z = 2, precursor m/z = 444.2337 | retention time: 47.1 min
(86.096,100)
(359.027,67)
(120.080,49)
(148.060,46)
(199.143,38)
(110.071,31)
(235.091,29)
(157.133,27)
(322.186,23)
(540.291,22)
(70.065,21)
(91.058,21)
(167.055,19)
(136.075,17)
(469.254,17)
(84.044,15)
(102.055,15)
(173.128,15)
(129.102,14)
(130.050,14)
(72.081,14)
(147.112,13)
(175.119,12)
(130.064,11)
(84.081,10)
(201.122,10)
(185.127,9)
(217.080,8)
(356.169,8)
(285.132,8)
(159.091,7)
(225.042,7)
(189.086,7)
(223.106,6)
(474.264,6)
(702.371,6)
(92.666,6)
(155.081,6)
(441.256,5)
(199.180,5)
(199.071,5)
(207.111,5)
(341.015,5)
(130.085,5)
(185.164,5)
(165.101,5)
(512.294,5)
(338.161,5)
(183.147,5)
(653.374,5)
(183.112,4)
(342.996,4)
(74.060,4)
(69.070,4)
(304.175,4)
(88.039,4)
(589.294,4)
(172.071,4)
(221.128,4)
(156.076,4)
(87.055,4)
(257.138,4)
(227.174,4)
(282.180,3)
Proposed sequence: ALHFAISE
Confidence: very strong, 99%
Modifications: none
Chemical formula: C41H62N10O12
Monoisotopic mass: 886.4549 Da
Error: -2.3 ppm
Bonds covered: 6 of 7
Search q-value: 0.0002
Observed mass: 886.453 Da
Peptide ends: one end was not made by the enzyme
Order taken from the database: A1-L2
Annotation:
- imm E-H2O, 84.044
- imm L/I, 86.096
- imm E, 102.055
- imm H, 110.071
- imm F, 120.080
- y1-H2O, 130.050
- y1, 148.060
- a2, 157.133
- int(IS-CO), 173.128
- int(IS-H2O), 183.112
- b2, 185.127
- int(IS), 201.122
- y2-H2O, 217.080
- y2, 235.091
- int(HF-CO), 257.138
- int(HF), 285.132
- b3-H2O, 304.175
- b3, 322.186
- int(HFA), 356.169
- a4, 441.256
- b4, 469.254
- a5, 512.294
- b5, 540.291
- b6, 653.374

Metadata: The sample under study is from Homo sapiens. Conditions of this sample: material: saliva. The protease used was trypsin. Fragmentation by HCD; spectra measured on Q Exactive.